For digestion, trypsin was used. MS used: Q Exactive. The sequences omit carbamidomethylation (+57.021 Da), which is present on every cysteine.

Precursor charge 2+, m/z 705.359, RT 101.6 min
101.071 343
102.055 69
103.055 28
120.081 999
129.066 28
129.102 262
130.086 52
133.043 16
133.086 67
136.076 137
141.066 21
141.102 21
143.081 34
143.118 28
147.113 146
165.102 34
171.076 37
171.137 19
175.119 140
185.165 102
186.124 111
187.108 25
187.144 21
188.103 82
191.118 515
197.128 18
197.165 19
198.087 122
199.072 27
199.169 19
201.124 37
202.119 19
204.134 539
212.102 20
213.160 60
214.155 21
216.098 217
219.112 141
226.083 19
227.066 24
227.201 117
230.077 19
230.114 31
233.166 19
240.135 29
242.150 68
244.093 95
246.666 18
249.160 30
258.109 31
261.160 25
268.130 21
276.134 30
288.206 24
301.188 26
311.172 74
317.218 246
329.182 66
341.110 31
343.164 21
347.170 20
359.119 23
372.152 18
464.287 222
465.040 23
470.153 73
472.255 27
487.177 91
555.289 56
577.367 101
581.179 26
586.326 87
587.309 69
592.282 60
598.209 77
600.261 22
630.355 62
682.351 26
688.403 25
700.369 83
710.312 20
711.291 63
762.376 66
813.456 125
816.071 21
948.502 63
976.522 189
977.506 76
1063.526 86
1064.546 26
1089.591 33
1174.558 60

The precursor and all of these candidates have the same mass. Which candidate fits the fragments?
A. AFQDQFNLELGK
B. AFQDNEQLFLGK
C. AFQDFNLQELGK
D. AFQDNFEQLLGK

B fits best. Count the b and y ions that match: 7 for A, 9 for B, 7 for C and 7 for D.

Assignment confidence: firm
Identified fragments: 101.071 is imm. Q, 102.055 is imm. E, 120.081 is imm. F, 129.102 is y1-H2O, 130.086 is y1-NH3, 147.113 is y1, 186.124 is y2-H2O, 187.108 is y2-NH3, 191.118 is a2, 204.134 is y2, 214.155 is internal-QL-CO, 216.098 is internal-QD-CO, 219.112 is b2, 230.077 is internal-DN, 230.114 is internal-EQ-CO, 233.166 is internal-LF-CO, 242.150 is internal-QL, 244.093 is internal-QD, 258.109 is internal-EQ, 261.160 is internal-LF, 276.134 is internal-FQ, 317.218 is y3, 341.110 is internal-DNE-H2O, 347.170 is b3, 359.119 is internal-DNE, 372.152 is internal-NEQ, 464.287 is y4, 487.177 is internal-QDNE, 577.367 is y5, 587.309 is y10-H2O 2+, 688.403 is y6-NH3, 948.502 is y8, 1063.526 is y9, 1174.558 is y10-NH3